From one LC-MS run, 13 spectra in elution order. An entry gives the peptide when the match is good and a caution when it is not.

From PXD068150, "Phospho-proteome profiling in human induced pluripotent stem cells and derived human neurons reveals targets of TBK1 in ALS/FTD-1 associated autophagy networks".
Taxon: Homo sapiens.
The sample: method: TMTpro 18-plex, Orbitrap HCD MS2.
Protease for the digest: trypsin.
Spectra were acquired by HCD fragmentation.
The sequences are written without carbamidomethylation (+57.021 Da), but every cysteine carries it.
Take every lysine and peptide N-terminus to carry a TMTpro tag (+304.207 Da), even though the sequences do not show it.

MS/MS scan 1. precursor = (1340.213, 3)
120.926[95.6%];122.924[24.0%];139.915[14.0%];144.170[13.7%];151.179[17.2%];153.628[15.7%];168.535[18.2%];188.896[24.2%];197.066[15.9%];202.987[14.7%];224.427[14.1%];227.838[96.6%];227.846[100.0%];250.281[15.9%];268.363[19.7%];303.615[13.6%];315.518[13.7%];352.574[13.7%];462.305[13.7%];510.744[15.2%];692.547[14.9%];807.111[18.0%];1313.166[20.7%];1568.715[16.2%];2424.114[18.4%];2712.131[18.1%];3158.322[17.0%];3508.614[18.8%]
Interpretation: unassigned

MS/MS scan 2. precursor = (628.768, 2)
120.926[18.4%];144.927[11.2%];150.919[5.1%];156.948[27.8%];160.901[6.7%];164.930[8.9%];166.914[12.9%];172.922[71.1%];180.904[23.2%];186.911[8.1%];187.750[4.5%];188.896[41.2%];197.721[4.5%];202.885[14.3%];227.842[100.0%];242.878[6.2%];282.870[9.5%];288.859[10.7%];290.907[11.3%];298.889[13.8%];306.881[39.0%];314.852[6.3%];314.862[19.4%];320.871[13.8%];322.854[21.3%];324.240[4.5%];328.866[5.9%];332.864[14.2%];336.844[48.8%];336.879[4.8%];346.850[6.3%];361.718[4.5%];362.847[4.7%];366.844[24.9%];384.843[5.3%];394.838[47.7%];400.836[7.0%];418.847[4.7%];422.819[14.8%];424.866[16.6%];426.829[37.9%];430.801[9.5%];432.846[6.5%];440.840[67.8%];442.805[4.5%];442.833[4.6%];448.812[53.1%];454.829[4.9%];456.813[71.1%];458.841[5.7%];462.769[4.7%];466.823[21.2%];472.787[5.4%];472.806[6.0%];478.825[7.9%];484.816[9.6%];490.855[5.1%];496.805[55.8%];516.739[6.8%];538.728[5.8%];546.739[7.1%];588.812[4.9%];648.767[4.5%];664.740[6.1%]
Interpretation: unknown

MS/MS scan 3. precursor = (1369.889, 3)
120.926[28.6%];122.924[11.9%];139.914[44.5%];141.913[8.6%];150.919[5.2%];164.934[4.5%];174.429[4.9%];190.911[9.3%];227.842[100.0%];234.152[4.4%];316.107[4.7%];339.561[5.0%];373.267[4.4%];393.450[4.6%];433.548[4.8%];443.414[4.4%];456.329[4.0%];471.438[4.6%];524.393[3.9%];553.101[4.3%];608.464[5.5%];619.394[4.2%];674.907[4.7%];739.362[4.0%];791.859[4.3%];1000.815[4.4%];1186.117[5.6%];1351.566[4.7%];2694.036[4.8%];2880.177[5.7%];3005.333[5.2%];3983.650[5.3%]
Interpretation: unknown

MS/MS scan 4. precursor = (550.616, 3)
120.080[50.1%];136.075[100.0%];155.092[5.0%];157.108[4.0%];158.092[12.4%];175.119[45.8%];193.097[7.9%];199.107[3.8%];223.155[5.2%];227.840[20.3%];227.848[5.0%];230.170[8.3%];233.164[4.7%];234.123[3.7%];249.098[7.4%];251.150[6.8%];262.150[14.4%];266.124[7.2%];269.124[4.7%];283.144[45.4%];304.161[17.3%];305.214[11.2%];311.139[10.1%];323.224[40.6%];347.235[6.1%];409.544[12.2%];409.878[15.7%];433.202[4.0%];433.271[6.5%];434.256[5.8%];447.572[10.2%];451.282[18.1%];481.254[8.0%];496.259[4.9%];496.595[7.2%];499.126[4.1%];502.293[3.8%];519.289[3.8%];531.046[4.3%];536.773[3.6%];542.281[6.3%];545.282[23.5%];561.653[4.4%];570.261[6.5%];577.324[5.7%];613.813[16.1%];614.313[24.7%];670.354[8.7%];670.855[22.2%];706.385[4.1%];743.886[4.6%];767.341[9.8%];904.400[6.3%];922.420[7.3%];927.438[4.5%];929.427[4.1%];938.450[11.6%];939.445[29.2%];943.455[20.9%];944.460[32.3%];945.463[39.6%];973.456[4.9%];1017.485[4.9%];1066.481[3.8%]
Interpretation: unidentified

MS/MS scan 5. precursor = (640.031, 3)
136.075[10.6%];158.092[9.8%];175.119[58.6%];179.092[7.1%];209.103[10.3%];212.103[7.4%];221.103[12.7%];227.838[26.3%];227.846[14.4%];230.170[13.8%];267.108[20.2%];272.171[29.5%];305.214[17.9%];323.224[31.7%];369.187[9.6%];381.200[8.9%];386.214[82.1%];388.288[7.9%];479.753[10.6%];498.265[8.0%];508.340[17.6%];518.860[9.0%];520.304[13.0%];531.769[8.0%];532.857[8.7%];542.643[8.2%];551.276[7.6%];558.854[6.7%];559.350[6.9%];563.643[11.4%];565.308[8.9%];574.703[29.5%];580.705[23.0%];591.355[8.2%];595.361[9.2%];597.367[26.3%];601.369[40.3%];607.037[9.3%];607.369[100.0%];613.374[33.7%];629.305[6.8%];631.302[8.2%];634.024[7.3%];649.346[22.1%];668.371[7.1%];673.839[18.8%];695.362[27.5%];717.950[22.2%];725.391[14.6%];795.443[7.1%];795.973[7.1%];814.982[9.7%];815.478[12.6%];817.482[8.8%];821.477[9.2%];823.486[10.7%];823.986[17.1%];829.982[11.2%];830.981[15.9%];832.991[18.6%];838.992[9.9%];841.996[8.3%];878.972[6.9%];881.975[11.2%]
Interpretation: no reliable match

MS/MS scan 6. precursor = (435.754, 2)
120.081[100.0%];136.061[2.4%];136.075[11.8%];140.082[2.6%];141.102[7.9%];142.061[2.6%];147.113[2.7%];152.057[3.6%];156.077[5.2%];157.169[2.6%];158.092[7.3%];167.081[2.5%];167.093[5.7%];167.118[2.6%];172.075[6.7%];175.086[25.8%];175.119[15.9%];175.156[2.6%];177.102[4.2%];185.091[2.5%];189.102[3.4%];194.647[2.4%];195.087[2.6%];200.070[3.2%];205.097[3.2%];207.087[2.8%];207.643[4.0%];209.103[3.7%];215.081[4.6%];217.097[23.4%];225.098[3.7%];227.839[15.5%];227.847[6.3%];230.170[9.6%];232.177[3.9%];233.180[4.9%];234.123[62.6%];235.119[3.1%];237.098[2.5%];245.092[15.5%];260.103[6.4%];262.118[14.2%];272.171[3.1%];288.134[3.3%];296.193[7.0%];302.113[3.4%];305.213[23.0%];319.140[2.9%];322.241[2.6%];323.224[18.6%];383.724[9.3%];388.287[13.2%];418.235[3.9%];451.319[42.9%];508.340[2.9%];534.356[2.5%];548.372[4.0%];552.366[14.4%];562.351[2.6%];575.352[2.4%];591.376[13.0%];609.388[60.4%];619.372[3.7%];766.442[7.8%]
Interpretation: no peptide assigned

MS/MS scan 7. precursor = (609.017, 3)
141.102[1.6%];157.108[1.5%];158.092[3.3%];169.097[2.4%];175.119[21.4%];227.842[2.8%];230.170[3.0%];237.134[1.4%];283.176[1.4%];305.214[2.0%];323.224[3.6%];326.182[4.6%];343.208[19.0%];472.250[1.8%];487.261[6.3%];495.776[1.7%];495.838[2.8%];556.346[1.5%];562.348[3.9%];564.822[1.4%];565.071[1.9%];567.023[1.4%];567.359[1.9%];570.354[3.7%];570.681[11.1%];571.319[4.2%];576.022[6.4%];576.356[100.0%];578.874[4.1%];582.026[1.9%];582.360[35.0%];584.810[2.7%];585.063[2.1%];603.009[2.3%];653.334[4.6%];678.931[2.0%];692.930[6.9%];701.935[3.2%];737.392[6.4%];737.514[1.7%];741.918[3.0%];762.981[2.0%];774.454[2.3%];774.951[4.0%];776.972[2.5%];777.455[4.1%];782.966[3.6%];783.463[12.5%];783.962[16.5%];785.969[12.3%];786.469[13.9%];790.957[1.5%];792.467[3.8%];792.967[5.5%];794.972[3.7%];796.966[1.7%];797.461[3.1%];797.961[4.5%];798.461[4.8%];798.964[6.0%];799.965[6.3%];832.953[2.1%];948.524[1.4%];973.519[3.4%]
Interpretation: KPRPS(ph)VEPAR (90%)
Chemical formula: C65[13C]14H136N19[15N]4O23P; Share of listed intensity explained: 46%; Protein's organism: Homo sapiens
Peak assignments: 175.119 = y1 | 343.208 = y3 | 472.250 = y4 | 571.319 = y5 | 737.514 = b1 | 495.838 = b3++ | 741.918 = b7++ | 157.108 = y1-H2O | 158.092 = y1-NH3 | 326.182 = y3-NH3 | 737.392 = y7-H3PO4 | 495.776 = y9-H3PO4++ | 578.874 = b5-H3PO4++ | 692.930 = b7-H3PO4++ | 776.972 = b9-H3PO4++ | 576.356 = parent-H3PO4+++ | 603.009 = parent-H2O+++ | 141.102 = PA-CO internal | 169.097 = PA internal | 305.214 = whole tag

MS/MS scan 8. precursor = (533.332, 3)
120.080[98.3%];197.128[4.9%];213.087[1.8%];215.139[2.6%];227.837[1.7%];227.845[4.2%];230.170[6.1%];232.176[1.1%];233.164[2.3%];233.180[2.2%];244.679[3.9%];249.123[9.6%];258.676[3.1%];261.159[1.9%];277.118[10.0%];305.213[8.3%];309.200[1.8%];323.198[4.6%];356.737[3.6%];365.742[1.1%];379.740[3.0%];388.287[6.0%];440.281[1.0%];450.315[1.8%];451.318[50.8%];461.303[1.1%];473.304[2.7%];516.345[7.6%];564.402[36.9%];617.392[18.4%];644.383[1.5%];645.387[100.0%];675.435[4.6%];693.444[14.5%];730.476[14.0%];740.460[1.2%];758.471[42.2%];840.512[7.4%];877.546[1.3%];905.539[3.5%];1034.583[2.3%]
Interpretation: unknown

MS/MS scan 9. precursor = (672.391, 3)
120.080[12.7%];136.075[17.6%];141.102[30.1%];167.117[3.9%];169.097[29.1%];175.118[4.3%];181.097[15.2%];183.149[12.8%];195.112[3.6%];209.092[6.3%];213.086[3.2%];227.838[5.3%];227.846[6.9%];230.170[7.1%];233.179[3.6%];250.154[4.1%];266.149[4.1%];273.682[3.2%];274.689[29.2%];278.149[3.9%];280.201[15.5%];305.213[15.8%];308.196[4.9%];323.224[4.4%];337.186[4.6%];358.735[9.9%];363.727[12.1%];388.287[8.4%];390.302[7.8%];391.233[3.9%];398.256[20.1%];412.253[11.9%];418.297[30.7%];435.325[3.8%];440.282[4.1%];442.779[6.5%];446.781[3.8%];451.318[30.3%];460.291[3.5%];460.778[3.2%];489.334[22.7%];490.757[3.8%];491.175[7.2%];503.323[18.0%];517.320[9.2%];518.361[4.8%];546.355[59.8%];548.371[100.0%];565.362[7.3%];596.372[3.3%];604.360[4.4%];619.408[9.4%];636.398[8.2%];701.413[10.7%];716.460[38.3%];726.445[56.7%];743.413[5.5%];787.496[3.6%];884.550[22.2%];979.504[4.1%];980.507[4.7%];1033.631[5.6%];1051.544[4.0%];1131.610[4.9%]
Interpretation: no reliable match

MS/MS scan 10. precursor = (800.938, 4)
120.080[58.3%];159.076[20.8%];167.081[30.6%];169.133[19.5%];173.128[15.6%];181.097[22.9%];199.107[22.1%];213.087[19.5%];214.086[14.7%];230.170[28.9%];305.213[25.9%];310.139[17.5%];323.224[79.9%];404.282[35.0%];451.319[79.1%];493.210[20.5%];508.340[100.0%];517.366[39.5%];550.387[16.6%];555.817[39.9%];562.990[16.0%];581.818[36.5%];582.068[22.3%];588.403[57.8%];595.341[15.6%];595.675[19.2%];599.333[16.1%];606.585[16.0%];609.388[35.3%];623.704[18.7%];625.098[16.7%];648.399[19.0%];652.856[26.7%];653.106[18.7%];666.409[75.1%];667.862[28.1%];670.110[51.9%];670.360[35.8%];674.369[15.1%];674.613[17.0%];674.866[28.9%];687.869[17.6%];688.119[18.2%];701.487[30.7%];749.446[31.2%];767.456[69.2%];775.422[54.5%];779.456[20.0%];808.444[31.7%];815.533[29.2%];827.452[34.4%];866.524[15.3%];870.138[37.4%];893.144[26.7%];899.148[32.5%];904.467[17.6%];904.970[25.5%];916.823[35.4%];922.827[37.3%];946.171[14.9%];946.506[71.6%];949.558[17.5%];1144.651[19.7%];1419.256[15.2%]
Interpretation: not identified

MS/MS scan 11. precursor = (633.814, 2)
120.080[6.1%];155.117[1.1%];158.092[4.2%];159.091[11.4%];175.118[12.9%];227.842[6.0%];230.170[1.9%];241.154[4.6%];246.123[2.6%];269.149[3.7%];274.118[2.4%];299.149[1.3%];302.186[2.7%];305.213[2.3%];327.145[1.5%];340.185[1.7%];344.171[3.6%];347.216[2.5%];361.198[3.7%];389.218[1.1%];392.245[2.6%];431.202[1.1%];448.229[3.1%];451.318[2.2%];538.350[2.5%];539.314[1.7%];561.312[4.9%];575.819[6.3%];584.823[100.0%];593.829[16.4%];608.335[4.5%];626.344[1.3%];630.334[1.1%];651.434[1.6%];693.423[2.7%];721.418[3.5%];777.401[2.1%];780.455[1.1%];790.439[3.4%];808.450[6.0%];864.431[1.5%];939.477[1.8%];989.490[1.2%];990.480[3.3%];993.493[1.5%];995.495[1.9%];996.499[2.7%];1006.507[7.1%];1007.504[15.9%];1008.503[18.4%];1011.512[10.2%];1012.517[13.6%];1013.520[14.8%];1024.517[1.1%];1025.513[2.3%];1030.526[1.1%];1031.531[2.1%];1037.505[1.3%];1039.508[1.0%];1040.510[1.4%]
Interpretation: SFS(ph)LSWR (95%)
Chemical formula: C49[13C]7H85N12[15N]2O17P; Share of listed intensity explained: 51%; Protein's organism: Homo sapiens
Peak assignments: 175.118 = y1 | 361.198 = y2 | 448.229 = y3 | 561.312 = y4 | 392.245 = b1 | 539.314 = b2 | 158.092 = y1-NH3 | 344.171 = y2-NH3 | 431.202 = y3-NH3 | 630.334 = y5-H3PO4 | 777.401 = y6-H3PO4 | 608.335 = b3-H3PO4 | 721.418 = b4-H3PO4 | 808.450 = b5-H3PO4 | 584.823 = parent-H3PO4++ | 246.123 = SW-CO internal | 274.118 = SW internal | 120.080 = Imm-F | 159.091 = Imm-W | 305.213 = whole tag

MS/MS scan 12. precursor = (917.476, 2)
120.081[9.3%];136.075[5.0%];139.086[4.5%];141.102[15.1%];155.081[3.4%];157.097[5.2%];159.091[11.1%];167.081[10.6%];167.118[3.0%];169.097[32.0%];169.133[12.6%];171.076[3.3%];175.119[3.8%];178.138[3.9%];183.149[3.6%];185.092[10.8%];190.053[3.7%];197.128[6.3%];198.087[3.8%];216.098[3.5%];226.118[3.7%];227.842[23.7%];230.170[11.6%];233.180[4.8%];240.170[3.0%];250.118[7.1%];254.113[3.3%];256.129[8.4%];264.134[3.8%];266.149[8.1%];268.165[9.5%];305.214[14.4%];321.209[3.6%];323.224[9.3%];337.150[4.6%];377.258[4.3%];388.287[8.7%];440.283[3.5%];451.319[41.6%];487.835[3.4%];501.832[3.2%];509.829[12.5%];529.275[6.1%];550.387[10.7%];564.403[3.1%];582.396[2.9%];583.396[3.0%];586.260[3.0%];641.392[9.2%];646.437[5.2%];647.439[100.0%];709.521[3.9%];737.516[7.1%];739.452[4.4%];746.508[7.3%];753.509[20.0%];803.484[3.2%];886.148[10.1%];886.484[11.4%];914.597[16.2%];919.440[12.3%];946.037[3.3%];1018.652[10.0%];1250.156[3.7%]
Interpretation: unassigned

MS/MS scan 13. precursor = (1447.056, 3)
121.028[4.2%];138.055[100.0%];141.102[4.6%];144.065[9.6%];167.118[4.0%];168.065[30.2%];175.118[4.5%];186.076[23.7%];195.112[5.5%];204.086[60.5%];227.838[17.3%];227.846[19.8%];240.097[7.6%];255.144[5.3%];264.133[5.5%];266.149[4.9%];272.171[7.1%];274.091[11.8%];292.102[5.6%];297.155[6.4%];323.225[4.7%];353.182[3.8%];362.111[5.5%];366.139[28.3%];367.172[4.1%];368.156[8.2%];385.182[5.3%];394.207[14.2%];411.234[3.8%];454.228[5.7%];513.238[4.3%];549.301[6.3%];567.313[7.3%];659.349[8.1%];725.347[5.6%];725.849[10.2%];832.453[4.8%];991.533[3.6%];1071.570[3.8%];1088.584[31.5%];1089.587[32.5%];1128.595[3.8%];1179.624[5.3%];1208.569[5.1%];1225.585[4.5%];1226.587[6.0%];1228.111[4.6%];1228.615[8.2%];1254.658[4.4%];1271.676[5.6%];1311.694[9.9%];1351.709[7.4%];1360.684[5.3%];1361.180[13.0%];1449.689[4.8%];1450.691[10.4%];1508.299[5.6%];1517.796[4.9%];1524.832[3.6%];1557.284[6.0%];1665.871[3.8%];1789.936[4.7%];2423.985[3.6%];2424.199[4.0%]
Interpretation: unidentified